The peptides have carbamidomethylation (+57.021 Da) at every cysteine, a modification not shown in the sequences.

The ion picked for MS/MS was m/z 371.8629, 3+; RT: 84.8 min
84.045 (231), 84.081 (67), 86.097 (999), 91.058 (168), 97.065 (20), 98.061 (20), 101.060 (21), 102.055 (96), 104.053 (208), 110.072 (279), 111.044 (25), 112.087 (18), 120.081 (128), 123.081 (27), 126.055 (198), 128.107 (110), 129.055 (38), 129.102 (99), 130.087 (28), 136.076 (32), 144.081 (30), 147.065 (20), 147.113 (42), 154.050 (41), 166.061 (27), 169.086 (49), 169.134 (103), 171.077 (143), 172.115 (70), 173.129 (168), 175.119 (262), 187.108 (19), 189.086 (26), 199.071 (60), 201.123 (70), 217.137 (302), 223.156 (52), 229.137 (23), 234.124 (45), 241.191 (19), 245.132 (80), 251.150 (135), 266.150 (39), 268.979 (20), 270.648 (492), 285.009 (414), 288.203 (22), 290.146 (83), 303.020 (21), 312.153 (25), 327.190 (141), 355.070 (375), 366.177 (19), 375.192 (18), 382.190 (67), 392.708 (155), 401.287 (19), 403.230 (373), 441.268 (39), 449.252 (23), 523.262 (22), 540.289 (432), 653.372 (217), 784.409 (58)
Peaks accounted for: 175.119: y1, 290.146: y2, 403.230: y3, 540.289: y4, 270.648: y4++, 653.372: y5, 327.190: y5++, 784.409: y6, 392.708: y6++, 449.252: y7++, 523.262: y4-NH3, 199.071: b2-H2O, 312.153: b3-H2O, 102.055: a1, 189.086: a2, 173.129: int(SL-CO), 201.123: int(SL), 217.137: int(LM-CO), 223.156: int(LH-CO), 245.132: int(LM), 251.150: int(LH), 366.177: int(HLD), 382.190: int(MLH), 84.045: E-H2O immonium, 86.097: L/I immonium, 104.053: M immonium, 110.072: H immonium, 112.087: R-NH3 immonium
Proposed sequence: ESLMLHLDR, probability 99%
Modified residues: none; Elemental formula: C47H80N14O15S; Mass error: +1.8 ppm; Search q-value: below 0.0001; Protein: Signal-induced proliferation-associated 1-like protein 1 (Sipa1l1, Q8C0T5); Position in protein: 468-476; Measured neutral mass: 1112.567 Da; Order not fixed by the main ion series: E1-S2

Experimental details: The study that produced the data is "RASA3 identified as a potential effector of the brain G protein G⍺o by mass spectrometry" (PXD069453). Organism of origin: Mus musculus. Recorded for this sample: material: whole brain lysate immunoprecipitate; treatment: anti-Gαo IP, GTPγS; dose: 100 µM nucleotide; extract: gel plug in-gel tryptic digest. The sample was digested using trypsin. Instrument used: Q Exactive Plus.